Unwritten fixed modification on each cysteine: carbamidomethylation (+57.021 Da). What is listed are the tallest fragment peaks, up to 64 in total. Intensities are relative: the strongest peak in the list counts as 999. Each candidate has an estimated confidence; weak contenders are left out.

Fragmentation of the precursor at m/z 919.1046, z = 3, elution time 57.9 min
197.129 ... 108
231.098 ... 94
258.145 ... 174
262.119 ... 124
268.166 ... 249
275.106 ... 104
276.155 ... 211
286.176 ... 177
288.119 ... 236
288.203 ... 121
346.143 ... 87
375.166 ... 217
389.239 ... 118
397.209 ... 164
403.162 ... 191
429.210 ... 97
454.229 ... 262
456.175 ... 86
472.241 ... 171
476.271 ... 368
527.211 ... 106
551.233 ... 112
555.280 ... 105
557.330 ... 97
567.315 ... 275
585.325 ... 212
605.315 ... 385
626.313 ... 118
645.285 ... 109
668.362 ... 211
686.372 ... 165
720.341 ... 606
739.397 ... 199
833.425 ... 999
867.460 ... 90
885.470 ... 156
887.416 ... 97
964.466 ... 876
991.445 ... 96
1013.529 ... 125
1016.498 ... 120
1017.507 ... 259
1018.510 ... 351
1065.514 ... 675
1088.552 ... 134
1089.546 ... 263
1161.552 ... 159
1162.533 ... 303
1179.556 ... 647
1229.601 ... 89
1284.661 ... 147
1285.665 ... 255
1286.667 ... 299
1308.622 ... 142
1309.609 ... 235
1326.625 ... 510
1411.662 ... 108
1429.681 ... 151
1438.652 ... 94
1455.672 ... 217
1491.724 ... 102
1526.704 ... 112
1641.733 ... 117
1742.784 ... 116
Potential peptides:
1. ALTEGLTAQQTDAEFNTMLDESIEK - 99%
Molecular formula: C116H187N29O46S; Mass error: +0.5 ppm; Explained intensity: 75%; Species: Synechocystis sp.; Neutral mass: 2754.292 Da; Order taken from the database: A1-T3, E4-G5, A8-Q9, E24-K25
Peak assignments: 231.098 [internal TE], 258.145 [y2-H2O], 262.119 [internal FN], 268.166 [b3-H2O], 276.155 [y2], 286.176 [b3], 288.119 [internal TEG], 389.239 [y3], 397.209 [b4-H2O], 429.210 [internal TAQQ], 454.229 [b5-H2O], 472.241 [b5], 476.271 [y4], 557.330 [a6], 567.315 [b6-H2O], 585.325 [b6], 605.315 [y5], 668.362 [b7-H2O], 686.372 [b7], 720.341 [y6], 739.397 [b8-H2O], 833.425 [y7], 867.460 [b9-H2O], 885.470 [b9], 964.466 [y8], 991.445 [y17-NH3^2], 1013.529 [b10], 1065.514 [y9], 1161.552 [y10-H2O], 1162.533 [y10-NH3], 1179.556 [y10], 1229.601 [b12], 1308.622 [y11-H2O], 1309.609 [y11-NH3], 1326.625 [y11], 1411.662 [b14-H2O], 1429.681 [b14], 1438.652 [y12-NH3], 1455.672 [y12], 1526.704 [y13], 1641.733 [y14], 1742.784 [y15]

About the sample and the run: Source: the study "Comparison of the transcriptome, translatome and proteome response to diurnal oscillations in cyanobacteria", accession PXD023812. This one is from Synechocystis sp. PCC 6803 substr. GT-I. Recorded for this sample: strain: PCC 6803 substrain GT-I; material: cells; medium: BG-11; setting: turbidostat photobioreactor, artificial day-night light regime, 7% CO2. Enzymatic digestion was performed using trypsin. Fragmentation: HCD; instrument: Q Exactive HF.